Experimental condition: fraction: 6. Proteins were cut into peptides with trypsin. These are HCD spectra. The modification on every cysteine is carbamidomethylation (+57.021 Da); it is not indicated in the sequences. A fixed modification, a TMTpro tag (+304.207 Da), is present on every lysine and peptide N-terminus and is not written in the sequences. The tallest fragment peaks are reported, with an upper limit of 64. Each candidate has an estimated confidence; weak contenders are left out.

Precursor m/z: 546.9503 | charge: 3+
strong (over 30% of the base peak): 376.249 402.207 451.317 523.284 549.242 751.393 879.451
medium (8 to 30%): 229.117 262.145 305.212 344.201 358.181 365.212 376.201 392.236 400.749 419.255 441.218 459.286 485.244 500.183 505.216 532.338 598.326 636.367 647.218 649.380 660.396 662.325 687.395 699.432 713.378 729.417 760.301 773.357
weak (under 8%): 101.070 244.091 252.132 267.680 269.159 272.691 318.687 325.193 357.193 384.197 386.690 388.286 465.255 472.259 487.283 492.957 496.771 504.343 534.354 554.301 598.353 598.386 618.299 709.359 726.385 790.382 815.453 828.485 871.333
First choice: NLQS(+79.97)VDM(+15.99)K
Confidence: 0.99
Modified residues: phosphorylation on S4 and oxidation on M7 | Elemental formula: C54[13C]14H118N13[15N]4O24PS | Calculated monoisotopic mass: 1637.8345 Da | Error: -3.3 ppm | Matched intensity: 22% | Bonds covered: 6 of 7 | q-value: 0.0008 | Precursor neutral mass: 1637.829 Da | Residues whose order the peaks leave open: S4-V5
Peaks accounted for: immonium Q at 101.070, intact tag at 305.212, y3-CH4SO^2 at 325.193, y3^2 at 357.193, b1 at 419.255, y1 at 451.317, a2 at 504.343, b2 at 532.338, y2-CH4SO at 534.354, y2 at 598.353, y3-CH4SO at 649.380, b3 at 660.396, y3 at 713.378, b4-H3PO4 at 729.417, b5-H3PO4 at 828.485